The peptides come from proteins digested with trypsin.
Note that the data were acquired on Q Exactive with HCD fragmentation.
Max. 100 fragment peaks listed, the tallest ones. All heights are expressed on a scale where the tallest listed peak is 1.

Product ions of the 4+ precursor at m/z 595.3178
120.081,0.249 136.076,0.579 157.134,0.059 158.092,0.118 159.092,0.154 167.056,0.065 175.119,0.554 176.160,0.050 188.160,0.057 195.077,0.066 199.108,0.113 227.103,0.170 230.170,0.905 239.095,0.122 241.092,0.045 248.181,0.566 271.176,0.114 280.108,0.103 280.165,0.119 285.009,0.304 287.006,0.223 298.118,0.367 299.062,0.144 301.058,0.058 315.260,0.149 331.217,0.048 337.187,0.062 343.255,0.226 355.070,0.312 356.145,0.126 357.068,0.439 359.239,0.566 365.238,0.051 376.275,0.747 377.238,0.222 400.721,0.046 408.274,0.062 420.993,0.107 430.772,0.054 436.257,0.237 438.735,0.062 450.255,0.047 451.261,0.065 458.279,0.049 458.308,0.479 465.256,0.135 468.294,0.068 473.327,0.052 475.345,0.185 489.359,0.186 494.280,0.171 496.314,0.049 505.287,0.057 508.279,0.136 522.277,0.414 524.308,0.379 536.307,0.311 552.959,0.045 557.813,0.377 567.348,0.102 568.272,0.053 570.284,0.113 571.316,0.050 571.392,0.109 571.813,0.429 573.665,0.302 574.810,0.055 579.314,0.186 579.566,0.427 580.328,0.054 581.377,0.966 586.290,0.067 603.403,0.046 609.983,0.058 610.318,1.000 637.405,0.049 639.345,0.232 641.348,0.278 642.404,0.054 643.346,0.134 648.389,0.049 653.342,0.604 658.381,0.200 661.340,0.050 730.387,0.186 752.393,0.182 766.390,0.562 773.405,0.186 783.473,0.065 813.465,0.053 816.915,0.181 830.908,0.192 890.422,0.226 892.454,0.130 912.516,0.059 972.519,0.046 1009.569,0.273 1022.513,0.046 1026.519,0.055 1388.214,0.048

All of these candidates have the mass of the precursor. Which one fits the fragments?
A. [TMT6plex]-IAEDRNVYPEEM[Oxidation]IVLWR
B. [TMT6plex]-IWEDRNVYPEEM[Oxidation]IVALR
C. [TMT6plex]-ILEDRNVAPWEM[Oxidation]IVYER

Answer: B ([TMT6plex]-IWEDRNVYPEEM[Oxidation]IVALR).

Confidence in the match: probable, 90%
What each peak is: imm. Y (136.076); y1-NH3 (158.092); imm. W (159.092); y1 (175.119); tag ion (230.170); y2-NH3 (271.176); a1 (315.260); b1 (343.255); internal PEE (356.145); y3 (359.239); y4 (458.308); b5^2 (465.256); b6^2 (522.277); y5 (571.392); b7^2 (571.813); p-CH4SO^4 (579.314); p-CH4SO^4+i (579.566); b8^2 (653.342); b3 (658.381); b10^2 (766.390); b4 (773.405); y7-CH4SO (783.473); b11^2 (830.908); y8-CH4SO (912.516); y9-CH4SO (1009.569); b6-NH3 (1026.519)